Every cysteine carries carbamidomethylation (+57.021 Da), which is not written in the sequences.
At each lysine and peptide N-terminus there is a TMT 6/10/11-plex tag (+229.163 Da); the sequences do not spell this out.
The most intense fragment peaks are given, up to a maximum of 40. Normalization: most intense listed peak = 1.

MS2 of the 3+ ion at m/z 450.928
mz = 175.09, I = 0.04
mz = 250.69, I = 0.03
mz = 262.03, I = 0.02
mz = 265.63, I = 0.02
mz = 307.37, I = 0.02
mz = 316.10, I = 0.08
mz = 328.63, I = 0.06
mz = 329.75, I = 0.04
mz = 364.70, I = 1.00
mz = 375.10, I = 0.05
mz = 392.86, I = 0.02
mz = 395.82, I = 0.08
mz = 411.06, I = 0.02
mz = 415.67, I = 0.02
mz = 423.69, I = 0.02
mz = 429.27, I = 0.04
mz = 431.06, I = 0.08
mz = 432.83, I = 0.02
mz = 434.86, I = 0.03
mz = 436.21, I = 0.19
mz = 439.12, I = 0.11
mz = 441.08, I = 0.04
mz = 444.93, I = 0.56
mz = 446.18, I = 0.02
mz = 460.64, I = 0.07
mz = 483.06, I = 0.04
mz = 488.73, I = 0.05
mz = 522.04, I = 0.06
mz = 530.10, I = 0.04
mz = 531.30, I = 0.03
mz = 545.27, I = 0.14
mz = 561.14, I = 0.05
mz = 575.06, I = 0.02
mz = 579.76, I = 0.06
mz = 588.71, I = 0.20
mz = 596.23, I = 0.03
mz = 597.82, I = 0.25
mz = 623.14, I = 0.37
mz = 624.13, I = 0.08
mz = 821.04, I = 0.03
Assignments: 175.09 y1+ +R; 262.03 y2+ +S; 375.10 y3+ +L; 522.04 y4+ +F; 623.14 y5+ +T; 250.69 b2++ +NR; 364.70 b4++ +LD; 488.73 b6++ +TF; 545.27 b7++ +L; 588.71 b8++ +S; 483.06 b2-NH3+; 596.23 b3-NH3+; 316.10 a1+; 444.93 parent-H2O+++; 624.13 y5+ iso1
Leading candidate: NRLDTFLSR - 99%
Mods: only the fixed ones | Chemical formula: C56[13C]4H100N17[15N]O17 | Share of listed intensity explained: 67% | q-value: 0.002 | Protein: Inositol polyphosphate 1-phosphatase (Inpp1, P49442) | Neutral mass: 1349.762 Da | Residues whose order the peaks leave open: N1-R2, L3-D4

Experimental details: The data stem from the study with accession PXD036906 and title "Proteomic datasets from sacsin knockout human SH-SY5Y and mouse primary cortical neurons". The analysed material came from Mus musculus. The protein sample was treated with trypsin for digestion. Fragmentation mode: CID. Fragment masses are of low resolution, good to about 0.5 m/z.